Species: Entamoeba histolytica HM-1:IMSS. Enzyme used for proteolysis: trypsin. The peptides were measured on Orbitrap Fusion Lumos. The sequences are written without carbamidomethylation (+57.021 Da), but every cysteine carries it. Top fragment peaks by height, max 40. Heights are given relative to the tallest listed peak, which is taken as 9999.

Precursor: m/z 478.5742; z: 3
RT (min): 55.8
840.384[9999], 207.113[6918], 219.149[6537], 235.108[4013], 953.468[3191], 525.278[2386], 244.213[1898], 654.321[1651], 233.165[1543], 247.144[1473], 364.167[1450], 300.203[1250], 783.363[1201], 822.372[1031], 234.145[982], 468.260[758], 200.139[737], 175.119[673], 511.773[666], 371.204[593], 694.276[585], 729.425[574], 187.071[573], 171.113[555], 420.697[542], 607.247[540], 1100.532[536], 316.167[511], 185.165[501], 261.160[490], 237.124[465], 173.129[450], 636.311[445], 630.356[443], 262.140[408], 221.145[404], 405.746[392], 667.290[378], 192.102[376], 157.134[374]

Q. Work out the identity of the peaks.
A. y2 +SK (234.15); y3 +H (371.20); y4 +P (468.26); y5 +G (525.28); y6 +E (654.32); y7 +E (783.36); y8 +G (840.38); y8^2 (420.70); y9 +I (953.47); y10 +F (1100.53); b2 +VF (247.14); y6-18 (636.31); y8-18 (822.37); b3-18 (316.17); a2 (219.15); IG internal (171.11); GE internal (187.07); FS-28 internal (207.11); FI-28 internal (233.17); FS internal (235.11); FI internal (261.16)

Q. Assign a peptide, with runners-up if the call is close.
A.
1) VFSFIGEEGPHSK | high, 99%

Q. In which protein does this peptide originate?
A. Coatomer subunit gamma (EHI_040700, A0A8U0WPW7), residues 456 to 468.

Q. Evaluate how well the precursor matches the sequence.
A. Compared with the calculated m/z (478.5735), the error amounts to +1.5 ppm.

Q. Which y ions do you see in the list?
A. y2, y3, y4, y5, y6, y7, y8, y9 and y10.

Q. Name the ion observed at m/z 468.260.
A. m/z 468.260 corresponds to y4, i.e. the last 4 residues (PHSK), charge 1+.